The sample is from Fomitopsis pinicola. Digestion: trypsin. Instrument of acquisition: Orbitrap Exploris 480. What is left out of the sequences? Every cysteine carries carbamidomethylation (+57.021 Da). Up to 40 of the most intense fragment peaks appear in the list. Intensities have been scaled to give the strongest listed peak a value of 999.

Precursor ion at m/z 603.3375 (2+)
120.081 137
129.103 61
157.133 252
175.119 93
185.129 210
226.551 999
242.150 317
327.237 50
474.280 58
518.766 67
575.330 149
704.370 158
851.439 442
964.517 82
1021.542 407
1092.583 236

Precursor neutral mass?
The m/z less the proton mass (1.00728), all multiplied by 2, is 1204.660 Da.

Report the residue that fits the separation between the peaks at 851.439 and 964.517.
That is a gap of 113.078, so it matches leucine or isoleucine (L/I) (residue mass 113.084).

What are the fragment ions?
175.119 is y1 +R | 474.280 is y3 +WL | 575.330 is y4 +T | 704.370 is y5 +E | 851.439 is y6 +F | 964.517 is y7 +L | 1021.542 is y8 +G | 1092.583 is y9 +A | 185.129 is b2 +IA | 242.150 is b3 +G | 157.133 is a2 | 120.081 is immonium F

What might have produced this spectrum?
IAGLFETWLR
Confidence in the match: 0.99

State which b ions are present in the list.
b2 and b3.

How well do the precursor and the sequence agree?
Error in ppm: 0.0 (calculated m/z 603.3375).

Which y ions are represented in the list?
y1, y3, y4, y5, y6, y7, y8 and y9.